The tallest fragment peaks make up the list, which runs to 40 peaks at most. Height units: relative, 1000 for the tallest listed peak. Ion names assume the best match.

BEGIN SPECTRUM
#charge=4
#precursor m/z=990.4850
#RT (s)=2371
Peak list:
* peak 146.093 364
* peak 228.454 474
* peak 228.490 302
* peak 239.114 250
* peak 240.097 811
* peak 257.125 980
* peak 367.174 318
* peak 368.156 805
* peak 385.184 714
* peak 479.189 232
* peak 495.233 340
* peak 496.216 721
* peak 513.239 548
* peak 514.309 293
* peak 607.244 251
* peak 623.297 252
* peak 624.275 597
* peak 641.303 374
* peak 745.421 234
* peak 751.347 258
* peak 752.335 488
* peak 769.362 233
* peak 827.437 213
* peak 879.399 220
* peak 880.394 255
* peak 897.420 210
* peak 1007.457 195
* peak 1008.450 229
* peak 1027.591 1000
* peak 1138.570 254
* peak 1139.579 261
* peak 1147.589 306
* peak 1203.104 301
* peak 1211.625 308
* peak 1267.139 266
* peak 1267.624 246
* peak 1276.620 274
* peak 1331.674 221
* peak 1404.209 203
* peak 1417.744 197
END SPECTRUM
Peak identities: 745.42 [y(6)]; 1027.59 [y(9) +PGK]; 1417.74 [y(12) +TSW(ox)]; 827.44 [y(14) 2+ +HV]; 1147.59 [y(19) 2+]; 1211.63 [y(20) 2+ +Q]; 257.13 [b(2) +QQ]; 385.18 [b(3) +Q]; 513.24 [b(4) +Q]; 641.30 [b(5) +Q]; 769.36 [b(6) +Q]; 897.42 [b(7) +Q]; 1138.57 [y(19)-H2O 2+]; 1203.10 [y(20)-NH3 2+]; 1267.14 [y(21)-NH3 2+]; 239.11 [b(2)-H2O]; 240.10 [b(2)-NH3]; 367.17 [b(3)-H2O]; 368.16 [b(3)-NH3]; 495.23 [b(4)-H2O]; 496.22 [b(4)-NH3]; 623.30 [b(5)-H2O]; 624.28 [b(5)-NH3]; 751.35 [b(6)-H2O]; 752.34 [b(6)-NH3]; 879.40 [b(7)-H2O]; 880.39 [b(7)-NH3]; 1007.46 [b(8)-H2O]; 1008.45 [b(8)-NH3]
Match: QQQQQQQQQQQQQQQQQQHVTSW(ox)PGKQVETLR
How sure: tentative, 40%
Measured neutral mass: 3957.911 Da

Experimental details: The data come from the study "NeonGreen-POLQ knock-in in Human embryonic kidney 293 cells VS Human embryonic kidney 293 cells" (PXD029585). The material is from Homo sapiens. The sample: strain: HEK-293T; material: nuclear extract; extract: mNeonGreen-Trap immunoprecipitation. Digestion of the proteins employed trypsin. Fragmentation by HCD; spectra measured on Orbitrap Exploris 480.